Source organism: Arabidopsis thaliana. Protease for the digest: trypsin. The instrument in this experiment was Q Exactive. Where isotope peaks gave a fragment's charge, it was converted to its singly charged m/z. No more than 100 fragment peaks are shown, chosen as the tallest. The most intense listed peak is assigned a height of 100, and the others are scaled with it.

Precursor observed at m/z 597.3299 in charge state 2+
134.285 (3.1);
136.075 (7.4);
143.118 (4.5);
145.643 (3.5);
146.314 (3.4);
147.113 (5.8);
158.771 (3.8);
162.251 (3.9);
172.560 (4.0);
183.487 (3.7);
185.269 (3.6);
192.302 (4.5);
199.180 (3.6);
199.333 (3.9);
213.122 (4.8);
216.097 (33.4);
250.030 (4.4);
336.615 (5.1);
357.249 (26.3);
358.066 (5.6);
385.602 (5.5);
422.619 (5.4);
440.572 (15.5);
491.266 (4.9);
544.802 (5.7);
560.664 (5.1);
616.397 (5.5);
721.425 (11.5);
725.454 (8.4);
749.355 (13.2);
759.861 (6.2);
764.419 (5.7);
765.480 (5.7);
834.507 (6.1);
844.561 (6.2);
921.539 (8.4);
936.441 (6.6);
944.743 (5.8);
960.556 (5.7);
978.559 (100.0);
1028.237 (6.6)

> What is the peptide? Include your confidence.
{"SQGSLFQSVLK": "99%"}

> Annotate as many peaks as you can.
y9+ = 978.559, b2+ = 216.097, y6+ = 721.425, y8+ = 921.539, y7+ = 834.507, y1+ = 147.113, y9-H2O+ = 960.556